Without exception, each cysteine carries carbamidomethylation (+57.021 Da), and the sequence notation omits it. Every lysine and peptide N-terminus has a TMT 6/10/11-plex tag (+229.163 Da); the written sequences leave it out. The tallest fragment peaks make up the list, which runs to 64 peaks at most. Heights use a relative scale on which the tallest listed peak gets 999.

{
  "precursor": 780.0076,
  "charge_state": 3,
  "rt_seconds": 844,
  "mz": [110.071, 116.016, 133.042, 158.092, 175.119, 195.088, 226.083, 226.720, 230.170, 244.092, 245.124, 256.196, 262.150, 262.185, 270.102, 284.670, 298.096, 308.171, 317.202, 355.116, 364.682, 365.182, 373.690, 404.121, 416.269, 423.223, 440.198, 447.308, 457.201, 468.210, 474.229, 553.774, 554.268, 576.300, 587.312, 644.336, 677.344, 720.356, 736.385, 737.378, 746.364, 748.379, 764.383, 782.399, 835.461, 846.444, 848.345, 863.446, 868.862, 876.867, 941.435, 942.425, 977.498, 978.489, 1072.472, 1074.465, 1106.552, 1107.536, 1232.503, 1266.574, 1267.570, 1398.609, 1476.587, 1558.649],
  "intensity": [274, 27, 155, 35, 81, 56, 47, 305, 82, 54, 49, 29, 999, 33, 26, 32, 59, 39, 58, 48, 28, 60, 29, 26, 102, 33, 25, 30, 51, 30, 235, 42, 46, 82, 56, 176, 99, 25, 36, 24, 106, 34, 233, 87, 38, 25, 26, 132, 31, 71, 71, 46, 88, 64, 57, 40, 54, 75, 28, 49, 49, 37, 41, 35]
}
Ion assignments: 175.12 (y_1+ +R), 262.15 (y_2+ +S), 474.23 (y_4+ +PD), 587.31 (y_5+ +I), 644.34 (y_6+ +G), 941.44 (y_8+ +CH), 1072.47 (y_9+ +M), 1232.50 (y_10+ +C), 317.20 (b_1+ +S), 416.27 (b_2+ +V), 576.30 (b_3+ +C), 677.34 (b_4+ +T), 764.38 (b_5+ +S), 863.45 (b_6+ +V), 977.50 (b_7+ +N), 1106.55 (b_8+ +E), 1266.57 (b_9+ +C), 158.09 (y_1-NH3+), 245.12 (y_2-NH3+), 457.20 (y_4-NH3+), 746.36 (b_5-H2O+), 736.39 (a_5+), 835.46 (a_6+), 195.09 (HG internal), 226.08 (NE-H2O internal), 244.09 (NE internal), 270.10 (CH-CO internal), 298.10 (CH internal), 308.17 (HGI internal), 355.12 (CHG internal), 404.12 (NEC internal), 110.07 (imm(H)), 133.04 (imm(C(cam))), 230.17 (intact tag), 737.38 (a_5+ M+1), 942.43 (y_8+ M+1), 978.49 (b_7+ M+1), 1267.57 (b_9+ M+1)
Hits: {"SVCTSVNECMCHGIPDSR": "99%"}
PTMs: only the fixed ones
Calculated mass: 2337.0173 Da
Mass error: -7.0 ppm
Cleavages seen: 15 of 17
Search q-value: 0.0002
Precursor neutral mass: 2337.001 Da
Order taken from the database: C11-H12, P15-D16

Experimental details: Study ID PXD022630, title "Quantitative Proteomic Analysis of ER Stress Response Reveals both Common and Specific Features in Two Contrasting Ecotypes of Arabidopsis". Source organism: Arabidopsis thaliana. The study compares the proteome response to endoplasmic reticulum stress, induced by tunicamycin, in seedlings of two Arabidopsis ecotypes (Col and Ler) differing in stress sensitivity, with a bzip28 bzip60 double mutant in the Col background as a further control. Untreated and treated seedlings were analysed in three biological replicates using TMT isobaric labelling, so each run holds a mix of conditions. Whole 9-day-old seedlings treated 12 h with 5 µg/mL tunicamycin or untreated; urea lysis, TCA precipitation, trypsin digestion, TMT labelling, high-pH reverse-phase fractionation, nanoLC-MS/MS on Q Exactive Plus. The sample: material: whole seedlings. Protein digestion was performed with trypsin. MS/MS fragmentation: HCD.